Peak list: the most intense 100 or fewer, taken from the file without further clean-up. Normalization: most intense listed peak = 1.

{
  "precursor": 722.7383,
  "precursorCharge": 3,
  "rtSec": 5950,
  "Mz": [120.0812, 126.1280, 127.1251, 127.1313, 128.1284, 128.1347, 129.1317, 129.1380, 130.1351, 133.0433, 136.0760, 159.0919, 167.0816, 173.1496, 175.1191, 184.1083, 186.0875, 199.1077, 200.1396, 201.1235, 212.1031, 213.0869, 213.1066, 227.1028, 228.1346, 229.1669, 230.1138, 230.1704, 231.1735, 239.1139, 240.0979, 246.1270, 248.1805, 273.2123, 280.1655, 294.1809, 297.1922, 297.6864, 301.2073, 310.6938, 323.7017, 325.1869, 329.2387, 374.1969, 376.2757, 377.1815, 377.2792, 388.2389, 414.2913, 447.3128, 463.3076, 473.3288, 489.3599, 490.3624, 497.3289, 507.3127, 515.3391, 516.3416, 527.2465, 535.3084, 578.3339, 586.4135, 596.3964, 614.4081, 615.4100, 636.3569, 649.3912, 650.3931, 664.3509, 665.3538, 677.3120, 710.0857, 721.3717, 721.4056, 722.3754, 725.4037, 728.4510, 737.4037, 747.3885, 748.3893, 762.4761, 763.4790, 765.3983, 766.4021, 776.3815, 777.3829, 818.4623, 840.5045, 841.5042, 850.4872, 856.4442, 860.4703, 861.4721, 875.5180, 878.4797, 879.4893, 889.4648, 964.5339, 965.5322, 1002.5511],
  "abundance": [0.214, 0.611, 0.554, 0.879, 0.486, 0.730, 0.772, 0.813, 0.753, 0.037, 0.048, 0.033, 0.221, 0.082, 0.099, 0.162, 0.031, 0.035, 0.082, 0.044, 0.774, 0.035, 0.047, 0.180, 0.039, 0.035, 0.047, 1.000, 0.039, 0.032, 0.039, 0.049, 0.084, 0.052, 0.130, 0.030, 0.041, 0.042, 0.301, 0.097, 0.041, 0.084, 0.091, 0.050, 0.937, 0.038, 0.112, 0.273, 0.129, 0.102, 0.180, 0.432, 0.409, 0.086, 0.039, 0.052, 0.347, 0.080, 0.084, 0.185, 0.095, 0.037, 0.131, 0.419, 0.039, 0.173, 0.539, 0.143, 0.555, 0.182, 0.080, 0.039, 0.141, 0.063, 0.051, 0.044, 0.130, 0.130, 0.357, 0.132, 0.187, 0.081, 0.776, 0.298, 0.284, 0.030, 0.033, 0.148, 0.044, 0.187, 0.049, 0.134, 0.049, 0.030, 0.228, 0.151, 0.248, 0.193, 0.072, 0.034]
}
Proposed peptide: (tmt)-ASFETLPNISDLC(cam)LK(tmt)
Confidence: probable
Modified residues: a TMT 6/10/11-plex tag on the N-terminus, carbamidomethylation on C13 and a TMT 6/10/11-plex tag on K15; Elemental formula: C91[13C]8H162N20[15N]2O29S; Mass error: +5.7 ppm; Protein match: Mitochondrial fission regulator 1-like (Mtfr1l, Q9CWE0); Protein's organism: Mus musculus; Measured neutral mass: 2165.193 Da; Order not fixed by the main ion series: P7-I9, S10-D11
Annotated peaks: 230.1704 is tag ion; 376.2757 is y(1); 127.1313 is reporter ion; 129.1380 is reporter ion; 765.3983 is b(5); 212.1031 is int. PN; 129.1317 is reporter ion; 130.1351 is reporter ion; 128.1347 is reporter ion; 126.1280 is reporter ion; 664.3509 is b(4); 127.1251 is reporter ion; 649.3912 is y(3); 128.1284 is reporter ion; 489.3599 is y(2); 747.3885 is b(5)-H2O; 301.2073 is b(1); 766.4021 is b(5)+i; 388.2389 is b(2); 878.4797 is b(6); 120.0812 is imm(F); 964.5339 is y(6); 762.4761 is y(4); 850.4872 is a(6); 535.3084 is b(3); 665.3538 is b(4)+i; 636.3569 is a(4); 184.1083 is int. PN-CO; 879.4893 is b(6)+i; 650.3931 is y(3)+i; 860.4703 is b(6)-H2O; 748.3893 is b(5)-H2O+i; 737.4037 is a(5); 377.2792 is y(1)+i; 490.3624 is y(2)+i; 325.1869 is int. LPN; 527.2465 is int. PNISD; 200.1396 is int. NI-CO; 763.4790 is y(4)+i; 965.5322 is y(6)+i; 273.2123 is a(1); 507.3127 is a(3); 861.4721 is b(6)-H2O+i; 213.1066 is int. PN+i; 201.1235 is int. IS; 228.1346 is int. NI; 231.1735 is tag ion+i; 133.0433 is imm(C(cam))
Another precursor seems to contribute: (tmt)-ALTVPELTQQMFDSK(tmt) (3+), giving 414.2913 is b(2); 463.3076 is y(2); 515.3391 is b(3); 578.3339 is y(3); 614.4081 is b(4); 725.4037 is y(4); 840.5045 is b(6); 856.4442 is y(5)

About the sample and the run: Origin (species): Mus musculus. Mice were colonized from birth with the minimal microbiota Oligo-MM with or without Extibacter muris and fed a low-fat or high-fat diet for eight weeks. Liver proteomes were measured by TMT-labelled untargeted proteomics to assess the effect of E. muris colonization. Recorded for this sample: material: liver. Protease: trypsin. Spectrometer: Q Exactive HF.